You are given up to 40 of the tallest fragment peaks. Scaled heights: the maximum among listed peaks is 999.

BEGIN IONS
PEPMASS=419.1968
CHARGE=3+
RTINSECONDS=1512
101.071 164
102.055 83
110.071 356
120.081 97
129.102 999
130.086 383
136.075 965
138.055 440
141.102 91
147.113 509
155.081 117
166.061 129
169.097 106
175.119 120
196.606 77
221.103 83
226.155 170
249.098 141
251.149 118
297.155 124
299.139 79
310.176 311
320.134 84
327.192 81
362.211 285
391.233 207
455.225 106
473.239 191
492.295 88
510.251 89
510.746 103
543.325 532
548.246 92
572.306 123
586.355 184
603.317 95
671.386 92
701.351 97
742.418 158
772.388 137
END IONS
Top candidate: AM(ox)QHAEVYYK - 99%
Modifications: oxidation on M2 | Calculated monoisotopic mass: 1254.5703 Da | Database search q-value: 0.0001 | Organism: Homo sapiens | Observed mass: 1254.569 Da | Residues the ladder does not order: A1-Q3
Fragment assignments: y1-H2O (129.102), imm. Y (136.075), y1 (147.113), y1-NH3 (130.086), imm. H (110.071), y2 (310.176), y3 (473.239), imm. Q (101.071), y6 (772.388), y4 (572.306), b2-CH4SO (155.081), y7++ (455.225), y8-NH3++ (510.746), y5 (701.351), y8-H2O++ (510.251), imm. E (102.055)

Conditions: Organism of origin: Homo sapiens. Experimental condition: strain: VCaP; material: prostate cancer cell line. Protease used: trypsin. Mass spectrometer Q Exactive Plus, fragmentation HCD.